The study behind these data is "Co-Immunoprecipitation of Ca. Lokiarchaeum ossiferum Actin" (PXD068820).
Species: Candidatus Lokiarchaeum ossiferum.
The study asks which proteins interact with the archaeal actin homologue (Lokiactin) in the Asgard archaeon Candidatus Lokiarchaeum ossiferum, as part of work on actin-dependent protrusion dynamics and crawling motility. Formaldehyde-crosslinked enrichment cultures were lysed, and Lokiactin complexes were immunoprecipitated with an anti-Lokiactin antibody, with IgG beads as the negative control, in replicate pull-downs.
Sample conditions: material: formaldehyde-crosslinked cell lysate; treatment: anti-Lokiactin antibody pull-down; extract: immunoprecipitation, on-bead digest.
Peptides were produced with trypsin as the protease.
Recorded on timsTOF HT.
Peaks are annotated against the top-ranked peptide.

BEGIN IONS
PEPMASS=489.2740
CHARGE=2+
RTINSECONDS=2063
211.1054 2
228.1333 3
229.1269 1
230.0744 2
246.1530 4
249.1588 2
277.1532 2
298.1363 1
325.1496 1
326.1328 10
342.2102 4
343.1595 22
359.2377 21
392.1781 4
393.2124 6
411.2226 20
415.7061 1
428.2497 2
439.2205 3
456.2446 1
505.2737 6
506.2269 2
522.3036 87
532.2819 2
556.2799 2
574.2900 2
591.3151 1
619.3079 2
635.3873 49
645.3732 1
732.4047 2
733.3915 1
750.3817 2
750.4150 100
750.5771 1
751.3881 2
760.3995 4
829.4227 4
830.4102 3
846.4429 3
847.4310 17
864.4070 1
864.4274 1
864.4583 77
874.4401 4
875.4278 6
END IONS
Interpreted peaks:
y6	750.4150
y4	522.3036
y7	864.4583
y5	635.3873
b3	343.1595
y3	359.2377
y7-NH3	847.4310
b3-NH3	326.1328
y4-NH3	505.2737
internal-DLY	392.1781
y3-NH3	342.2102
y2	246.1530
b4-NH3	439.2205
y7-H2O	846.4429
b2	228.1333
internal-LY	277.1532
internal-NDLY	506.2269
internal-LY-CO	249.1588
b5	619.3079
b2-NH3	211.1054
a4	428.2497
y6-NH3	733.3915
b4	456.2446
b3-H2O	325.1496
a5	591.3151
y2-NH3	229.1269
Peptide call: LNDLYIAR
Conf.: very strong
Mods: none
Calculated mass: 976.5342 Da
Precursor mass error: -0.7 ppm
Share of listed intensity explained: 86%
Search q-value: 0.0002
Stretches of unproven order: A7-R8